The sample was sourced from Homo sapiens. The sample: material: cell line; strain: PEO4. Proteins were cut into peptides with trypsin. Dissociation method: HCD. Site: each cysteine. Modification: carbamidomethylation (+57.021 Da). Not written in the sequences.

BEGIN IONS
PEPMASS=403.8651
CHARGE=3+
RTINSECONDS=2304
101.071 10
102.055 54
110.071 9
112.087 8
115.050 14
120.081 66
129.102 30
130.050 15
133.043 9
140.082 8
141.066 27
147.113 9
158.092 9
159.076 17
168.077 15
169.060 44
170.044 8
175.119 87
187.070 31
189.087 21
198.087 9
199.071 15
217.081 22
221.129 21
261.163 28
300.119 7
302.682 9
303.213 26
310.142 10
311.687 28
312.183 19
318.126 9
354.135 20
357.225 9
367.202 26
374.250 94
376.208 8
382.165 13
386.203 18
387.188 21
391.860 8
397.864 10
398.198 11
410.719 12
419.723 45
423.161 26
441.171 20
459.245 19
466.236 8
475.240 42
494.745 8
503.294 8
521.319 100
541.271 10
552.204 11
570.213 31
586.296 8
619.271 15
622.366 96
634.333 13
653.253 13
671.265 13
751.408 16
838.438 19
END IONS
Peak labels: 175.119 is y1, 303.213 is y2, 374.250 is y3, 521.319 is y4, 261.163 is y4(2+), 622.366 is y5, 311.687 is y5(2+), 751.408 is y6, 376.208 is y6(2+), 838.438 is y7, 419.723 is y7(2+), 541.271 is y10(2+), 357.225 is y3-17, 302.682 is y5-18(2+), 367.202 is y6-18(2+), 410.719 is y7-18(2+), 475.240 is y8-18(2+), 168.077 is b2-18, 169.060 is b2-17, 441.171 is b5-18, 570.213 is b6-18, 671.265 is b7-18, 101.071 is a1, 158.092 is a2, 397.864 is p-18(3+), 115.050 is int. GG, 159.076 is int. GE-28, 187.070 is int. GE, 189.087 is int. ES-28, 199.071 is int. ES-18, 217.081 is int. ES, 300.119 is int. SET-18, 318.126 is int. SET, 102.055 is imm. E, 112.087 is imm. R-17, 120.081 is imm. F, 398.198 is p-18(3+) isotope
Proposed peptide: QGGESETFAKR
Confidence in the match: 99%
Chemical formula: C50H80N16O19
Precursor error: -4.2 ppm
Share of listed intensity explained: 74%
Bonds covered: 8 of 10
Source protein: Mothers against decapentaplegic homolog 4 (SMAD4, Q13485)
Position in protein: 28-38
Measured neutral mass: 1208.573 Da